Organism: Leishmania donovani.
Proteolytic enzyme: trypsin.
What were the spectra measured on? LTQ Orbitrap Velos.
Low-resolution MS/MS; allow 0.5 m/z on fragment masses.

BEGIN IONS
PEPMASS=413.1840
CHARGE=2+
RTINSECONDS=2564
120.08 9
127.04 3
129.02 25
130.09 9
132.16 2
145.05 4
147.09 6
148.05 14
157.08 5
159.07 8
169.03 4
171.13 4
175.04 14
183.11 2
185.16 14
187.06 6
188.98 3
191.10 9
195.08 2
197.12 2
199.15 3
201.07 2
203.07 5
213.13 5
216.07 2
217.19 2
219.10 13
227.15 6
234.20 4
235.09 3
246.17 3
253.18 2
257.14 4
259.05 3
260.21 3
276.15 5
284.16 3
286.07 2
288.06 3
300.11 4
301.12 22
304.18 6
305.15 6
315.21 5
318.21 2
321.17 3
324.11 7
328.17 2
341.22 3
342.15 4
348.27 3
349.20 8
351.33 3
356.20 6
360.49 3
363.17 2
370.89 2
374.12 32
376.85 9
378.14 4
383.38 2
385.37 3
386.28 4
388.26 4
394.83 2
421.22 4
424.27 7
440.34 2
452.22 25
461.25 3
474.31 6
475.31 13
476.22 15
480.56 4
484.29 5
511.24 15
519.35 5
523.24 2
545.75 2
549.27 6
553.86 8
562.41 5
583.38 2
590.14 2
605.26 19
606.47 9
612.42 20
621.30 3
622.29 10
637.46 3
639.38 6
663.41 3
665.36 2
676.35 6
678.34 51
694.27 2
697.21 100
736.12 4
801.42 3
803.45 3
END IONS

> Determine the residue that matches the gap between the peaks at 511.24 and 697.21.
A gap of 185.97 fits tryptophan (W), residue mass 186.08.

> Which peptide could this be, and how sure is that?
GAWHPEE (confident, 98%)

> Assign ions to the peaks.
129.02 is b2; 148.05 is y1; 159.07 is imm. W; 259.05 is y2-H2O; 315.21 is b3; 374.12 is y3; 452.22 is b4; 511.24 is y4; 549.27 is b5; 678.34 is b6; 697.21 is y5

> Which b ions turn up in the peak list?
b2, b3, b4, b5 and b6.

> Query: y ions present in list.
y1, y3, y4 and y5.

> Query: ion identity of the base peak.
m/z: 697.21 | Ion: y5 | Description: the last 5 residues (WHPEE), charge 1+